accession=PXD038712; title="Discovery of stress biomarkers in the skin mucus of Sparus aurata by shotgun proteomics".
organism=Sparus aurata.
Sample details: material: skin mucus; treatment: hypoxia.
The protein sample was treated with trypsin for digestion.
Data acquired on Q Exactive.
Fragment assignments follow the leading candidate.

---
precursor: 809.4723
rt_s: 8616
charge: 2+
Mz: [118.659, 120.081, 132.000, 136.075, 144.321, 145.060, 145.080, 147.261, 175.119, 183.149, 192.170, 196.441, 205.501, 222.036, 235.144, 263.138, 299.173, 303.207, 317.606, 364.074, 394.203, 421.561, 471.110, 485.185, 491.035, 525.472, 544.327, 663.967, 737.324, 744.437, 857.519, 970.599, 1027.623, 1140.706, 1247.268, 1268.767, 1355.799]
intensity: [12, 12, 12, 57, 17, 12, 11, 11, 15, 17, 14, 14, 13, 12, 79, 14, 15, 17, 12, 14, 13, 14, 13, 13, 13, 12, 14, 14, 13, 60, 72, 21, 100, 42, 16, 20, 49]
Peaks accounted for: y1 175.119, y7 744.437, y8 857.519, y9 970.599, y10 1027.623, y11 1140.706, y13 1268.767, y14 1355.799, b2 263.138, a2 235.144, internal SG 145.060, internal IQG 299.173, Y immonium 136.075
Suggested sequence: YVSGALGILSLIQGAR 99%
Chemical formula: C73H124N20O21 | Matched intensity: 63% | Bond coverage: 8 of 15 | Specificity: one end was not made by the enzyme | Residues whose order the peaks leave open: Y1-V2, G4-A5, S10-A15